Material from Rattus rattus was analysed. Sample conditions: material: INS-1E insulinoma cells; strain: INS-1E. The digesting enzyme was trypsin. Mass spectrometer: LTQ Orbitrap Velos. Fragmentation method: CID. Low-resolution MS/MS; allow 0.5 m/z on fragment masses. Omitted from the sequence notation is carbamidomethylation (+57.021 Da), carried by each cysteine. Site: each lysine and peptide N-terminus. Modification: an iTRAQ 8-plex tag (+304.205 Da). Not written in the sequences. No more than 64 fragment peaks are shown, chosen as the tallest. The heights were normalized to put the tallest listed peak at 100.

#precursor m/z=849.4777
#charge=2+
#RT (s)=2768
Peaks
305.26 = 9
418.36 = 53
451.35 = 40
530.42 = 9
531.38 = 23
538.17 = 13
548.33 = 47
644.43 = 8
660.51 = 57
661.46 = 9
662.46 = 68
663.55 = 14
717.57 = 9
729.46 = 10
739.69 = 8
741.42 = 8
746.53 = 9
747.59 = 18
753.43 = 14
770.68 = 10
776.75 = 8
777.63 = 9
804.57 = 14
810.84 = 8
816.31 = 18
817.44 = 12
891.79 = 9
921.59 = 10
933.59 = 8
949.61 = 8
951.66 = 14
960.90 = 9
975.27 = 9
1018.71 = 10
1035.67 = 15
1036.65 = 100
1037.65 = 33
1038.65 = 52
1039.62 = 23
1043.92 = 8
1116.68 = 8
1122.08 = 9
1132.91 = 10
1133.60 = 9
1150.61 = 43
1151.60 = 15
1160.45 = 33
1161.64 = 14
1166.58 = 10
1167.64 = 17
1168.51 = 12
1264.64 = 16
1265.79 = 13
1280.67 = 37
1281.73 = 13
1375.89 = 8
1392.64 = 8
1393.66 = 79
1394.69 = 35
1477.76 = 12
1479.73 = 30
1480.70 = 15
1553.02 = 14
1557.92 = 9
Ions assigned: y1 +K at 451.35, y2 +P at 548.33, y3 +N at 662.46, y4 +D at 777.63, y6 +SS at 951.66, y7 +S at 1038.65, y8 +E at 1167.64, y9 +L at 1280.67, b1 +L at 418.36, b3 +LE at 660.51, b4 +S at 747.59, b6 +SS at 921.59, b7 +D at 1036.65, b8 +N at 1150.61, y2-H2O at 530.42, y3-H2O at 644.43, y6-H2O at 933.59, b4-H2O at 729.46, b8-NH3 at 1133.60, b2 or y2-NH3 at 531.38, b3 isotope at 661.46, y3 isotope at 663.55, b7 isotope at 1037.65, y7 isotope at 1039.62, b8 isotope at 1151.60, y8 isotope at 1168.51, y9 isotope at 1281.73
Proposed peptide: LLESSSDNPK
Reliability: 99%
Also possible: none close
Modified residues: only the fixed ones
Elemental formula: C59[13C]14H124N18[15N]2O25
Monoisotopic mass: 1696.9457 Da
Matched intensity: 59%
Backbone bonds with an ion: 8 of 9
Residues whose order the peaks leave open: none